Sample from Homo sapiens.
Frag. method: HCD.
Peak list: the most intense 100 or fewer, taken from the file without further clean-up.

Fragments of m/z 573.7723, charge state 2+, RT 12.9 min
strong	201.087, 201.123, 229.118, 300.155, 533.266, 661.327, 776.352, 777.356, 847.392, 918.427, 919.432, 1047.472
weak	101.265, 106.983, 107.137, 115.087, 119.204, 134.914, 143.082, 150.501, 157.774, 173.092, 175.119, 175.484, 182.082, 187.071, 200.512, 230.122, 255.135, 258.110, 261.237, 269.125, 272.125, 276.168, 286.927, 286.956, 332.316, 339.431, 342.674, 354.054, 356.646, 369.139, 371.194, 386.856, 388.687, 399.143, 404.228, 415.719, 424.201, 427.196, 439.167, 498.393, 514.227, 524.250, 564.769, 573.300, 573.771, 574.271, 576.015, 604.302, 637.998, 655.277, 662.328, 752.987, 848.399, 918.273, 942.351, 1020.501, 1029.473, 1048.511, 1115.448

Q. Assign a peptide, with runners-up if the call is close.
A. VEAAN(+0.98)GAEQTR
Match probability: 0.99

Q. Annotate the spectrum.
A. 918.43 is y(9), 229.12 is b(2), 201.12 is a(2), 847.39 is y(8), 776.35 is y(7), 661.33 is y(6), 300.16 is b(3), 1047.47 is y(10), 919.43 is y(9)+i, 533.27 is y(4), 777.36 is y(7)+i, 201.09 is int EA, 848.40 is y(8)+i, 662.33 is y(6)+i, 604.30 is y(5), 1029.47 is y(10)-H2O, 573.77 is precursor^2, 143.08 is int AA, 115.09 is int AA-CO, 187.07 is int AN(+0.98), 173.09 is int EA-CO, 404.23 is y(3), 258.11 is int EQ, 574.27 is precursor^2+i, 564.77 is precursor-H2O^2, 371.19 is b(4), 230.12 is b(2)+i, 272.13 is int EAA, 424.20 is y(8)^2, 175.12 is y(1), 388.69 is y(7)^2, 276.17 is y(2)